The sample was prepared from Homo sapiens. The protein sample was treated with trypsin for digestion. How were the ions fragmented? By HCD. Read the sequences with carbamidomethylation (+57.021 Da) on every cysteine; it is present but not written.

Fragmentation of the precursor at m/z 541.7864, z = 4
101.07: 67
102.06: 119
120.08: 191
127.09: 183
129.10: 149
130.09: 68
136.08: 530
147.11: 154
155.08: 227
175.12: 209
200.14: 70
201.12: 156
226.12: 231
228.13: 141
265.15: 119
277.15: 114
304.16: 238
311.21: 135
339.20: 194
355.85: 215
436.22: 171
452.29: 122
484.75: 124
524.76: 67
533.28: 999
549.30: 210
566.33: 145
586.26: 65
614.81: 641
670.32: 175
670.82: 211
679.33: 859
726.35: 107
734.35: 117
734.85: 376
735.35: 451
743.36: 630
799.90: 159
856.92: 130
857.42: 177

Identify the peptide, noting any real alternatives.
1) GPALINIQEYPIERHEER [firm]

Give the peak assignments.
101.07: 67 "imm Q"
102.06: 119 "imm E"
120.08: 191 "none"
127.09: 183 "a2"
129.10: 149 "none"
130.09: 68 "none"
136.08: 530 "imm Y"
147.11: 154 "none"
155.08: 227 "b2"
175.12: 209 "y1"
200.14: 70 "internal IN-CO"
201.12: 156 "none"
226.12: 231 "b3"
228.13: 141 "internal IN"
265.15: 119 "none"
277.15: 114 "none"
304.16: 238 "y2"
311.21: 135 "a4"
339.20: 194 "b4"
355.85: 215 "y8+++"
436.22: 171 "none"
452.29: 122 "b5"
484.75: 124 "y7++"
524.76: 67 "y8-NH3++"
533.28: 999 "y8++"
549.30: 210 "b6-NH3"
566.33: 145 "b6"
586.26: 65 "none"
614.81: 641 "y9++"
670.32: 175 "y10-H2O++"
670.82: 211 "y10-NH3++"
679.33: 859 "y10++"
726.35: 107 "none"
734.35: 117 "y11-H2O++"
734.85: 376 "y11-NH3++"
735.35: 451 "y11-NH3++ 13C"
743.36: 630 "y11++"
799.90: 159 "y12++"
856.92: 130 "y13++"
857.42: 177 "y13++ 13C"